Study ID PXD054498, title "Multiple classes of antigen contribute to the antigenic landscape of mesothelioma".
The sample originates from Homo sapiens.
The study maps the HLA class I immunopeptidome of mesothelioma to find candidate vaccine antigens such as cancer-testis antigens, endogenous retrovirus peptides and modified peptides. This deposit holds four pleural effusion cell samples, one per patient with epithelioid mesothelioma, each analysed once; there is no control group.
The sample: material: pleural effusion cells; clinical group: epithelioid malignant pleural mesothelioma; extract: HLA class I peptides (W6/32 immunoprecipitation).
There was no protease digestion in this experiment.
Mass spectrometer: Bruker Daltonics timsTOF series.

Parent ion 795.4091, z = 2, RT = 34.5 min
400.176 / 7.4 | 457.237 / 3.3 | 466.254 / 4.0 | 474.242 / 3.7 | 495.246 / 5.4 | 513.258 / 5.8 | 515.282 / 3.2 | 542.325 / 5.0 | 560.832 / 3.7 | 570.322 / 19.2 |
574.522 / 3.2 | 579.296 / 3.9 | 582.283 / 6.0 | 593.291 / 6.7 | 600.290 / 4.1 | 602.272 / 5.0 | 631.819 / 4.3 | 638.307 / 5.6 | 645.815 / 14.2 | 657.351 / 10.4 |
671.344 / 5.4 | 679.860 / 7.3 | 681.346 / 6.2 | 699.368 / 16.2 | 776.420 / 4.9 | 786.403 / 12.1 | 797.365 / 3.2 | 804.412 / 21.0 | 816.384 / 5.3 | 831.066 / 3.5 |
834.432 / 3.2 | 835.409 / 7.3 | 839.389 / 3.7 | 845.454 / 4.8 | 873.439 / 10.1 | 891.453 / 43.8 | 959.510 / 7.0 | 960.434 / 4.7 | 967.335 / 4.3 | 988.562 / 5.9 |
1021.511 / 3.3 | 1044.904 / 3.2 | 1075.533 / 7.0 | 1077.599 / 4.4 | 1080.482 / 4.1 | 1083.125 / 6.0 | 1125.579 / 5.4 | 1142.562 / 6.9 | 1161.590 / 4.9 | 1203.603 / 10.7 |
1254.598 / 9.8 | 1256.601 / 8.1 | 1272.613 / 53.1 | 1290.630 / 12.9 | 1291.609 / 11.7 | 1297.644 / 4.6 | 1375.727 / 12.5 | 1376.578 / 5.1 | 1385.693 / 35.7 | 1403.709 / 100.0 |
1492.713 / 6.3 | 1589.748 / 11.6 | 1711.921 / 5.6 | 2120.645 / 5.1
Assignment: NKVDLSFSPSQSLPA - confident
Mods: none
Monoisotopic mass: 1588.8097 Da
Mass error: -3.8 ppm
Bonds covered: 9 of 14
Observed mass: 1588.804 Da
Assigned peaks: 400.176 [int. SPSQ]; 457.237 [b4]; 513.258 [int. PSQSL]; 515.282 [y5]; 542.325 [a5]; 570.322 [b5]; 593.291 [b11-H2O 2+]; 645.815 [b12 2+]; 657.351 [b6]; 681.346 [y7-H2O]; 699.368 [y7]; 776.420 [a7]; 786.403 [y8]; 804.412 [b7]; 873.439 [b8-H2O]; 891.453 [b8]; 1075.533 [b10]; 1203.603 [b11]; 1272.613 [b12-H2O]; 1290.630 [b12]; 1375.727 [a13]; 1385.693 [b13-H2O]; 1403.709 [b13]